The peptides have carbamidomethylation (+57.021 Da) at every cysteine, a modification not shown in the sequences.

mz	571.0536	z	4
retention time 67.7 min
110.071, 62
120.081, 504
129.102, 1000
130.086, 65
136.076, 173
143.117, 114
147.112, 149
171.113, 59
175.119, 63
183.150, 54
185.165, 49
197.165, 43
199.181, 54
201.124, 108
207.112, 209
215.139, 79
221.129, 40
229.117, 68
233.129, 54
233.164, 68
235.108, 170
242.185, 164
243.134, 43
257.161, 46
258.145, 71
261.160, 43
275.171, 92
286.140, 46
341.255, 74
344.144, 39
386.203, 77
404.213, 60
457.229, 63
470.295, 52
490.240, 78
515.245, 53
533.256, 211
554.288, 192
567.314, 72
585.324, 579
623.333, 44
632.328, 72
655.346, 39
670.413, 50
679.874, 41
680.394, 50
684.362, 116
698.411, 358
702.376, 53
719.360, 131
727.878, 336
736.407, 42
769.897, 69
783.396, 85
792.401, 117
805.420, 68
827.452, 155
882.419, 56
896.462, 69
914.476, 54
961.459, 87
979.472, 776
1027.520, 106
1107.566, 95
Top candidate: KLVEDLESFLKPYSVEEQK 99%
PTMs: none
Mass error: -1.6 ppm
Protein: Sodium/potassium-transporting ATPase subunit beta-3 (Atp1b3, P97370)
Location: 105-123
Measured neutral mass: 2280.185 Da
Order taken from the database: K1-L2, F9-L10
Peak labels: 147.112 = y1, 275.171 = y2, 404.213 = y3, 533.256 = y4, 632.328 = y5, 719.360 = y6, 882.419 = y7, 979.472 = y8, 490.240 = y8^2+, 1107.566 = y9, 554.288 = y9^2+, 684.362 = y11^2+, 727.878 = y12^2+, 792.401 = y13^2+, 242.185 = b2, 341.255 = b3, 470.295 = b4, 585.324 = b5, 698.411 = b6, 827.452 = b7, 914.476 = b8, 129.102 = y1-H2O, 130.086 = y1-NH3, 257.161 = y2-H2O, 258.145 = y2-NH3, 386.203 = y3-H2O, 515.245 = y4-H2O, 961.459 = y8-H2O, 783.396 = y13-H2O^2+, 567.314 = b5-H2O, 680.394 = b6-H2O, 896.462 = b8-H2O, 670.413 = a6, 201.124 = VE-CO internal, 207.112 = SF-CO internal, 215.139 = LE-CO internal, 229.117 = VE internal, 233.164 = FL-CO internal, 235.108 = SF internal, 243.134 = LE internal, 261.160 = FL internal, 344.144 = VED internal, 457.229 = LVED internal, 120.081 = imm. F, 136.076 = imm. Y

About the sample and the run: The study covers Homo sapiens and Mus musculus. Sample conditions: strain: C57BL/6; material: cerebellum; genotype: Sacs knockout; extract: whole tissue lysate (8 M urea); method: Orbitrap Exploris 480. The proteins were cleaved with trypsin. Ion dissociation was performed by HCD.